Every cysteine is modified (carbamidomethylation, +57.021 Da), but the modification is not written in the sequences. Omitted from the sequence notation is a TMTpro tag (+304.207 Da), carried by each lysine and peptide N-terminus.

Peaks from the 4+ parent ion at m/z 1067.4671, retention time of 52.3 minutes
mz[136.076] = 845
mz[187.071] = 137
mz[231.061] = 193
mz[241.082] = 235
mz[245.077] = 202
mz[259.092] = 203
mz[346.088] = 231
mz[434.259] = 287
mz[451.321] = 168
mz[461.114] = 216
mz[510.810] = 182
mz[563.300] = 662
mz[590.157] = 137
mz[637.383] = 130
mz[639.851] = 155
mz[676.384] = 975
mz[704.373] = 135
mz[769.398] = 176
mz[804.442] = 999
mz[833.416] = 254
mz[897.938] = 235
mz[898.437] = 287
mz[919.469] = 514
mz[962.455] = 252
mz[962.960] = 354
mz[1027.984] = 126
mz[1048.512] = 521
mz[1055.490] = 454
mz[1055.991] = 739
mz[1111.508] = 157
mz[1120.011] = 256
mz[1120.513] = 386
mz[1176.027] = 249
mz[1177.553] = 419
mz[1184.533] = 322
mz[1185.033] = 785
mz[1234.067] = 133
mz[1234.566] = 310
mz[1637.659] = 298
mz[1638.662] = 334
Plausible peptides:
  EEIQDEEDDDDYVEEGEEEEEEEEGGLRGEK (confidence 99%)
Formula: C162[13C]14H266N38[15N]4O80
Intensity explained: 97%
Backbone bonds with an ion: 20 of 30
Protein match: Acidic leucine-rich nuclear phosphoprotein 32 family member E (ANP32E, Q9BTT0)
Position in protein: 224-254
Organism: Homo sapiens
Observed mass: 4265.839 Da
Fragment assignments: 451.321 y1; 637.383 y3; 510.810 y7++; 639.851 y9++; 704.373 y10++; 833.416 y12++; 897.938 y13++; 962.455 y14++; 1055.490 y16++; 1120.011 y17++; 1184.533 y18++; 1234.067 y19++; 434.259 b1; 563.300 b2; 676.384 b3; 804.442 b4; 919.469 b5; 1048.512 b6; 1177.553 b7; 1637.659 b11; 1111.508 y17-NH3++; 1176.027 y18-NH3++; 187.071 internal-EG; 231.061 internal-DD; 241.082 internal-EE-H2O; 245.077 internal-DE; 259.092 internal-EE; 346.088 internal-DDD; 461.114 internal-DDDD; 136.076 immonium Y; 898.437 y13++ iso1; 962.960 y14++ iso1; 1055.991 y16++ iso1; 1120.513 y17++ iso1; 1185.033 y18++ iso1; 1234.566 y19++ iso1; 1638.662 b11 iso1

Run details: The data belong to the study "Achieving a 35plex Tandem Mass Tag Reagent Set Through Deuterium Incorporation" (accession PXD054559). Organism(s): Homo sapiens. Enzyme used for proteolysis: trypsin. Fragmentation method: HCD.